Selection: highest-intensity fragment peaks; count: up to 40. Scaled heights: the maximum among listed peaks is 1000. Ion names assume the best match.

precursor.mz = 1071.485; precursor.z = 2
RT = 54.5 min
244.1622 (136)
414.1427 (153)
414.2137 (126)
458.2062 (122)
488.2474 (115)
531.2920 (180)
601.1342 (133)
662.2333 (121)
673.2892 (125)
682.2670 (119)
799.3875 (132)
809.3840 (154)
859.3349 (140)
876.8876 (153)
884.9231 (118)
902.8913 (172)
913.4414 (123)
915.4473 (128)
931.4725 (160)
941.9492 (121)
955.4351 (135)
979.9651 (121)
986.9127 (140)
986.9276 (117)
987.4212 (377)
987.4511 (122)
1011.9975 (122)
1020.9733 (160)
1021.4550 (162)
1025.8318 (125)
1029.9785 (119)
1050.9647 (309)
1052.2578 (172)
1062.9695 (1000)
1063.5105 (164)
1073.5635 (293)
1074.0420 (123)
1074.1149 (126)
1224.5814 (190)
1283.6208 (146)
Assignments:
m/z 531.2920: y5+
m/z 1224.5814: y11+
m/z 1062.9695: parent-NH3++
First choice: DAMTEEIAGPHIC[+57.0215]GEGIDAR (uncertain, 60%)

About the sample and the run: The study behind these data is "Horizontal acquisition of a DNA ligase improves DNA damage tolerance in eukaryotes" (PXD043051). The sample was obtained from Adineta vaga. Recorded for this sample: material: whole animal soluble protein extract. Protease: trypsin. Spectra from timsTOF Pro.